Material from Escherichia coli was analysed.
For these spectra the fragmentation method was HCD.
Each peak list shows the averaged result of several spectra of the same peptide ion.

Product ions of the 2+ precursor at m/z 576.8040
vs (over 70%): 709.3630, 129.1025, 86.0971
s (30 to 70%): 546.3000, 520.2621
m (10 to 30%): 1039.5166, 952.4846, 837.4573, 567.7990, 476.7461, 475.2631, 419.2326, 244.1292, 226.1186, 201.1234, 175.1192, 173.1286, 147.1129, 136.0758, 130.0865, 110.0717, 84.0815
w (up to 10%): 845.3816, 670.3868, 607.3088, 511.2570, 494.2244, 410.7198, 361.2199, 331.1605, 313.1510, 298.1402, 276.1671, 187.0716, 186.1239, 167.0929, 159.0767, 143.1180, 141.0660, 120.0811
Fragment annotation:
175.1192 → y1 +R
361.2199 → y3 +SV
475.2631 → y4 +N
546.3000 → y5 +A
709.3630 → y6 +Y
837.4573 → y7 +K
419.2326 → y7++
952.4846 → y8 +D
476.7461 → y8++
1039.5166 → y9 +S
520.2621 → y9++
201.1234 → b2 +IS
607.3088 → b5 +DKY
410.7198 → y7-NH3++
511.2570 → y9-H2O++
298.1402 → b3-H2O
331.1605 → b6-NH3++
173.1286 → a2
567.7990 → prec-H2O++
244.1292 → int DK
494.2244 → int SDKY
84.0815 → immonium K-NH3
86.0971 → immonium L/I
136.0758 → immonium Y
Best match: ISDKYANSVR
Estimated confidence: confident, 99%
Calculated monoisotopic mass: 1151.5935 Da; Species: Escherichia coli; Stretches of unproven order: S8-V9